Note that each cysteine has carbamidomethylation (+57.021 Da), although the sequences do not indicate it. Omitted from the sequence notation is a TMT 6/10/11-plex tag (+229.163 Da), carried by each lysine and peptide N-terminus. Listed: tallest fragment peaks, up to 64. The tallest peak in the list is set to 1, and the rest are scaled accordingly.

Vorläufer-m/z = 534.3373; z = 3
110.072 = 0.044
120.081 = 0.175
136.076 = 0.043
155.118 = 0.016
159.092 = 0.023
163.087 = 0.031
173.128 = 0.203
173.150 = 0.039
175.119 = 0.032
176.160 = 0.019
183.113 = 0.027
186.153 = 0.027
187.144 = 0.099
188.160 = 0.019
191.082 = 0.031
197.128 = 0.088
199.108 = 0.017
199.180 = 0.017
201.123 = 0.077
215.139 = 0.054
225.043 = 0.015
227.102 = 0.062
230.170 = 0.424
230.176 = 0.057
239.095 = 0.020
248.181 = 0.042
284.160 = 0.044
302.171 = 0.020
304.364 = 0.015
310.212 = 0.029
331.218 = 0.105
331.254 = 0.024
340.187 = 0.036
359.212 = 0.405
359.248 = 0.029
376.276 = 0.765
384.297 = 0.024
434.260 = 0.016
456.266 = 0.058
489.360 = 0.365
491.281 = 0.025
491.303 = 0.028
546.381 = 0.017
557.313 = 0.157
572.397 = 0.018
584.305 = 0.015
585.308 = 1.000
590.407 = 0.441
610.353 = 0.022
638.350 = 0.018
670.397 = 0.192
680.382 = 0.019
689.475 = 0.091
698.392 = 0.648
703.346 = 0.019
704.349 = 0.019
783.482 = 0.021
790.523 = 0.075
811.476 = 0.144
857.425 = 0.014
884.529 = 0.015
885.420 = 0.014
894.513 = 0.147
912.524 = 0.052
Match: EPEIITVTLK
P(correct): 99%
Modified residues: only the fixed ones
Molecular formula: C68[13C]8H131N13[15N]2O21
Monoisotopic mass: 1599.9853 Da
Error: +3.0 ppm
Share of listed intensity explained: 86%
From protein: Afadin (AFDN, P55196)
Location: 1004-1013
Taxon: Homo sapiens
Precursor neutral mass: 1599.990 Da
Residues whose order the peaks leave open: none
Peak identities: internal TV-CO at 173.128, internal TV-H2O at 183.113, internal IT-CO at 187.144, internal IT-H2O at 197.128, internal PE-CO at 199.108, internal TV at 201.123, internal IT at 215.139, internal PE at 227.102, cleaved tag at 230.170, internal TVT-H2O at 284.160, internal TVT at 302.171, a1+ at 331.218, internal PEI at 340.187, b1+ at 359.212, y1-NH3+ at 359.248, y1+ at 376.276, b2+ at 456.266, y2+ at 489.360, a3+ at 557.313, y3-H2O+ at 572.397, b3+ at 585.308, y3+ at 590.407, a4+ at 670.397, b4-H2O+ at 680.382, y4+ at 689.475, b4+ at 698.392, a5+ at 783.482, y5+ at 790.523, b5+ at 811.476, a6+ at 884.529, b6-H2O+ at 894.513, b6+ at 912.524

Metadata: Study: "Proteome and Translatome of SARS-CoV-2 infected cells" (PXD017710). The sample is from Homo sapiens. The peptides come from proteins digested with trypsin. MS instrument: Q Exactive HF | fragmentation: HCD.